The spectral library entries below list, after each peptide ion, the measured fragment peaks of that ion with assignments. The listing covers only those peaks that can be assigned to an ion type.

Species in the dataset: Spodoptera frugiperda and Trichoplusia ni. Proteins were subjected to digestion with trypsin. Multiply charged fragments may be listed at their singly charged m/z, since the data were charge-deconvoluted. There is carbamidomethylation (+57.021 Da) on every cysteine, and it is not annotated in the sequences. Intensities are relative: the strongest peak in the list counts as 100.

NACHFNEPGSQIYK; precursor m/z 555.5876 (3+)
873.340; 6% "b7" / 792.427; 100% "y7" / 744.288; 7% "b6" / 695.377; 32% "y6" / 630.249; 4% "b5" / 602.257; 3% "a5" / 483.258; 5% "int(PGSQI)" / 483.181; 4% "b4" / 370.173; 6% "int(PGSQ)" / 310.179; 11% "y2" /
298.098; 3% "int(CH)" / 273.121; 3% "int(GSQ)" / 186.087; 4% "b2" / 158.093; 9% "a2" / 155.081; 16% "int(PG)" / 147.113; 10% "y1" / 136.075; 10% "imm(Y)" / 130.086; 3% "y1-17" / 129.102; 6% "y1-18" / 127.087; 5% "int(PG-28)" /
120.080; 2% "imm(F)"
Match confidence: 99%

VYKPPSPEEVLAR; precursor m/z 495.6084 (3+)
1222.680; 18% "y11" / 1094.585; 100% "y10" / 1076.573; 8% "y10-18" / 997.532; 27% "y9" / 900.482; 4% "y8" / 813.446; 26% "y7" / 716.394; 10% "y6" / 672.369; 2% "b6" / 603.336; 2% "y11-17^2" / 602.843; 2% "y11-18^2" /
587.352; 14% "y5" / 458.309; 7% "y4" / 410.241; 3% "int(KPPS)" / 398.222; 2% "y7-18^2" / 359.240; 6% "y3" / 292.165; 3% "int(YK)" / 282.145; 6% "int(PPS)" / 264.136; 2% "int(PPS-18)" / 263.139; 2% "b2" / 246.157; 3% "y2" /
235.144; 13% "a2" / 227.102; 2% "int(PE)" / 195.112; 1% "int(PP)" / 185.091; 2% "int(PS)" / 175.119; 4% "y1" / 136.076; 18% "imm(Y)"
Match confidence: 99%

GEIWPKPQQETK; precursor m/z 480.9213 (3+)
1141.608; 36% "y9" / 1124.579; 13% "y9-17" / 955.523; 99% "y8" / 858.467; 4% "y7" / 730.374; 100% "y6" / 429.741; 5% "y7^2" / 365.689; 3% "y6^2" / 354.176; 2% "int(PQQ)" / 248.161; 9% "y2" / 226.155; 18% "int(PK)" /
187.072; 21% "b2" / 159.092; 21% "imm(W)" / 159.076; 17% "a2" / 147.113; 9% "y1" / 129.103; 31% "y1-18"
Match confidence: 99%

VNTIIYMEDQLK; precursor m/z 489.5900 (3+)
926.433; 47% "y7" / 763.365; 95% "y6" / 632.325; 100% "y5" / 614.314; 22% "y5-18" / 541.339; 11% "b5" / 503.282; 34% "y4" / 442.269; 12% "int(NTII)" / 428.250; 32% "b4" / 410.243; 30% "b4-18" / 388.255; 11% "y3" /
373.135; 17% "int(EDQ)" / 371.229; 11% "y3-17" / 355.124; 13% "int(EDQ-18)" / 329.183; 15% "int(NTI)" / 315.167; 44% "b3" / 297.156; 39% "b3-18" / 260.197; 13% "y2" / 244.093; 12% "int(DQ)" / 215.140; 9% "int(TI)" / 214.119; 15% "b2" /
187.144; 9% "int(TI-28)" / 147.113; 18% "y1" / 136.076; 95% "imm(Y)" / 129.102; 14% "y1-18"
Match confidence: 99%

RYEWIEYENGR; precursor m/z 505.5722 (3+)
767.330; 20% "y6" / 750.306; 16% "y6-17" / 748.372; 36% "b5" / 720.384; 28% "a5" / 635.293; 100% "b4" / 607.296; 22% "a4" / 449.216; 40% "b3" / 232.141; 45% "y2" / 175.119; 12% "y1" / 159.092; 9% "imm(W)" /
136.076; 14% "imm(Y)"
Match confidence: 98%